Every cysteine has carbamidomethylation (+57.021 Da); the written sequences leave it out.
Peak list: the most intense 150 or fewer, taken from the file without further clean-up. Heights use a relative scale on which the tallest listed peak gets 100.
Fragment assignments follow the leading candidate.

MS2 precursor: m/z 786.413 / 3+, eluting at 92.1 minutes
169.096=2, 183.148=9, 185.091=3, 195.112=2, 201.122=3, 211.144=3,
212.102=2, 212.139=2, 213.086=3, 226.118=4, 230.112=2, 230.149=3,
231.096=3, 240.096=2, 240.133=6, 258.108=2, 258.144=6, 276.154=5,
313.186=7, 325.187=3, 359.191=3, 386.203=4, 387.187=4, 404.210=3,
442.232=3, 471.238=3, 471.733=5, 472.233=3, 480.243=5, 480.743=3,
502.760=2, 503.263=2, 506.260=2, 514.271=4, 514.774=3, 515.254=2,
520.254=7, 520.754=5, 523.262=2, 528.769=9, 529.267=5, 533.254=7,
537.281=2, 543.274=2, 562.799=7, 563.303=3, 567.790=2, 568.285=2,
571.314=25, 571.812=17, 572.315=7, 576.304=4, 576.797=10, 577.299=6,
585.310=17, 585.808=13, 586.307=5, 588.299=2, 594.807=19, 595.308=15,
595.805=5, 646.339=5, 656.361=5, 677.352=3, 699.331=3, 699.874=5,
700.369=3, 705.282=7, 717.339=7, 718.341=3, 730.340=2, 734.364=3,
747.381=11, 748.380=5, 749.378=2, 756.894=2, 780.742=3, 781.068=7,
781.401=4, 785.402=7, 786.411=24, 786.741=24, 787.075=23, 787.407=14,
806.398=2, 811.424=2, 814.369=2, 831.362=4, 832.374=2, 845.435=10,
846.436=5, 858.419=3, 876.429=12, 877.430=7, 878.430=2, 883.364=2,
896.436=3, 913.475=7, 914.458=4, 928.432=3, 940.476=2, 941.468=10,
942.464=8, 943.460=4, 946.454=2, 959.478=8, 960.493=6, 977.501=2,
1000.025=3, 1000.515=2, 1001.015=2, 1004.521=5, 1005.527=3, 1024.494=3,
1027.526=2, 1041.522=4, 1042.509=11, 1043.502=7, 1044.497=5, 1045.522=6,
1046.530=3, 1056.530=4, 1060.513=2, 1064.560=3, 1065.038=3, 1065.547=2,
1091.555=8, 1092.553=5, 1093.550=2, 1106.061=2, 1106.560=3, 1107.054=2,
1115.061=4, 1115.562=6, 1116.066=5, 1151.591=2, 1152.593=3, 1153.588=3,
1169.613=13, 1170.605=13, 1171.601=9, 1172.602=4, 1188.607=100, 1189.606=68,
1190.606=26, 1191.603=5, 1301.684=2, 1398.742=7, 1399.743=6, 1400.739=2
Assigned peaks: none made
Leading candidate: none found
Neutral mass: 2356.217 Da

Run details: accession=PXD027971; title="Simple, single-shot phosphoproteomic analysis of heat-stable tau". Organisms in this study: Macaca mulatta and Rattus norvegicus. Conditions of this sample: material: dorsolateral prefrontal cortex; time: 19.5 years of age; age group: aged, low tau phosphorylation; extract: heat-stable fraction, TiO2 phosphopeptide enrichment. The protein sample was treated with trypsin for digestion. The instrument used was Q Exactive.